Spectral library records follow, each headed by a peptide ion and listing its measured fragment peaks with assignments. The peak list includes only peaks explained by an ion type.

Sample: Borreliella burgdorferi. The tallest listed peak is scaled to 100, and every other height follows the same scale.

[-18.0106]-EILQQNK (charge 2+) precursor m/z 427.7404
84.0447 8 a1
84.0810 8 K-NH3 immonium
86.0966 100 L/I immonium
87.0555 2 N immonium
101.0712 10 Q immonium
102.0552 2 E immonium
129.1025 27 y1-H2O
130.0864 4 y1-NH3
147.1130 10 y1
197.1287 42 a2
225.1237 6 b2
242.1503 13 int. LQ
243.1093 3 int. QN
244.1296 6 y2-NH3
257.1249 3 int. QQ
261.1562 16 y2
307.1696 3 y5-NH3++
310.2131 2 a3
315.6827 3 y5++
338.2081 6 b3
370.2091 2 int. LQQ
371.1682 3 int. QQN
371.2045 14 y3-H2O
372.1883 21 y3-NH3
389.2149 12 y3
499.2630 16 y4-H2O
500.2476 41 y4-NH3
517.2735 16 y4
613.3314 4 y5-NH3
630.3577 13 y5
Conf.: 0.99

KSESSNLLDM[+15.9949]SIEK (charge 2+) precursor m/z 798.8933
101.1074 8 a1
129.1023 100 y1-H2O
130.0863 13 y1-NH3
147.1129 24 y1
216.1346 8 b2
258.1453 30 y2-H2O
276.1558 23 y2
389.2408 8 y3
476.2729 13 y4
559.3107 20 y5-CH4SO
623.3093 16 y5
633.2859 10 b6
674.3373 17 y6-CH4SO
718.3763 7 a7
738.3363 18 y6
746.3706 19 b7
766.8964 34 parent-CH4SO++
787.4221 17 y7-CH4SO
851.4207 15 y7
859.4547 18 b8
900.5065 7 y8-CH4SO
974.4827 27 b9
1078.5475 9 y9
1101.5815 9 y10-CH4SO
1144.5486 9 b11-CH4SO
1165.5784 8 y10
1188.6147 16 y11-CH4SO
1190.5411 8 b11-H2O
1252.6106 11 y11
1317.6571 12 y12-CH4SO
1381.6564 11 y12
1386.6799 8 b13-CH4SO
1404.6892 27 y13-CH4SO
1468.6865 16 y13
Conf.: 0.99